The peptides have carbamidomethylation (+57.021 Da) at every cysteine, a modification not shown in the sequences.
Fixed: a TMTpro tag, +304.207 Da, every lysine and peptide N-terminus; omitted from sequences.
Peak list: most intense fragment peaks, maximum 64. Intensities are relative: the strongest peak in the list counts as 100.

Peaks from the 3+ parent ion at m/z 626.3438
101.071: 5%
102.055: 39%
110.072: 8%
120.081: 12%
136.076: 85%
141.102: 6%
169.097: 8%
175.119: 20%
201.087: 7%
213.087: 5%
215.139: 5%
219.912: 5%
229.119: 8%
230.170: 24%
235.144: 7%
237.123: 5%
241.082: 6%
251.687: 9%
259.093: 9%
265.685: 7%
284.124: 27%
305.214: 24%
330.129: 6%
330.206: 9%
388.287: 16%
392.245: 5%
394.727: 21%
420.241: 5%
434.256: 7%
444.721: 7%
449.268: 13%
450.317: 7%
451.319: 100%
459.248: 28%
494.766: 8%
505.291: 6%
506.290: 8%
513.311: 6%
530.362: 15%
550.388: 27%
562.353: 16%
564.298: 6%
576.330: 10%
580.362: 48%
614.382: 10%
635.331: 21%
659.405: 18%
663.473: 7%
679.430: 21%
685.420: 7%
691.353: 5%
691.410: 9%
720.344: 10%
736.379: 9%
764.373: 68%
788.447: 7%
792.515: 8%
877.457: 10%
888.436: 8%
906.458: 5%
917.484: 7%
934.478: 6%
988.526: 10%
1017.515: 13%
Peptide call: GSGEEIGTYVEK (prob. 99%)
Chemical formula: C70[13C]14H135N15[15N]4O28
Precursor error: +1.1 ppm
Explained intensity: 52%
Bonds covered: 9 of 11
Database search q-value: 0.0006
Fragment matches: 451.32 is y1 | 580.36 is y2 | 679.43 is y3 | 449.27 is b2 | 506.29 is b3 | 635.33 is b4 | 764.37 is b5 | 877.46 is b6 | 934.48 is b7 | 562.35 is y2-H2O | 1017.52 is b8-H2O | 736.38 is a5 | 229.12 is VE internal | 241.08 is EE-H2O internal | 259.09 is EE internal | 102.06 is imm. E | 136.08 is imm. Y | 305.21 is cleaved tag

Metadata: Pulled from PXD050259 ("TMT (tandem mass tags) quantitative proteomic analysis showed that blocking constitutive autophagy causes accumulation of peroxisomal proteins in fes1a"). Species sampled: Arabidopsis thaliana. Sample conditions: material: seedlings; medium: MS solid medium. Digestion of the proteins employed trypsin. Tandem mass spectra were obtained on Q Exactive HF by means of HCD fragmentation.